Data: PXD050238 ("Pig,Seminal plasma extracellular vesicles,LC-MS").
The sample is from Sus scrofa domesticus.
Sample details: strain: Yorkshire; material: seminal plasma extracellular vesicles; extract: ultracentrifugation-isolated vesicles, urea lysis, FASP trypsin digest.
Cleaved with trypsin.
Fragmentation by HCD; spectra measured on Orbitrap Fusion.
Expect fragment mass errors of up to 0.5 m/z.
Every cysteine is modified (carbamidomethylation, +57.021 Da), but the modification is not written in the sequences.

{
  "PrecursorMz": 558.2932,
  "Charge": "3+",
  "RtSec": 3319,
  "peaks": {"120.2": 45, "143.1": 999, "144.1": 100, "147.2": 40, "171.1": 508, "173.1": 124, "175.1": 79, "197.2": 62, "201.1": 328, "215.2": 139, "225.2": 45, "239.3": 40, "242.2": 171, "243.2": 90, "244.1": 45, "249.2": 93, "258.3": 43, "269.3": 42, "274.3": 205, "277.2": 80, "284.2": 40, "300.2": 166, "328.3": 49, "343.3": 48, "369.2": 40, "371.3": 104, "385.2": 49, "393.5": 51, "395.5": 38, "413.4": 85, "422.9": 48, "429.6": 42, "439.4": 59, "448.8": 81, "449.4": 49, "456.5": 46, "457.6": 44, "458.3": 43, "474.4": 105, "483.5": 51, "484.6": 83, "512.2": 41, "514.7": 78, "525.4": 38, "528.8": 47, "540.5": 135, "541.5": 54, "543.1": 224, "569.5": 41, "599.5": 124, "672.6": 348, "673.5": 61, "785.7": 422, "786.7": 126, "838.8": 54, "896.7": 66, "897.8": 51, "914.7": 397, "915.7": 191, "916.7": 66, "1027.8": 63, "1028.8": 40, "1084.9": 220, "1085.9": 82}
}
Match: GLDIKQ[+0.9840]EELGDLVDK 30%
Observed mass: 1671.858 Da
Peak annotations:
a2: 143.1
y1: 147.2
b2: 171.1
a3: 258.3
b7^2+: 393.5
y4-H2O: 456.5
y4: 474.4
b9^2+: 514.7
b10^2+: 543.1
b7: 785.7
b7 M+1: 786.7
b8-H2O: 896.7
b8: 914.7
b8 M+1: 915.7
b9: 1027.8
b9 M+1: 1028.8
b10: 1084.9
b10 M+1: 1085.9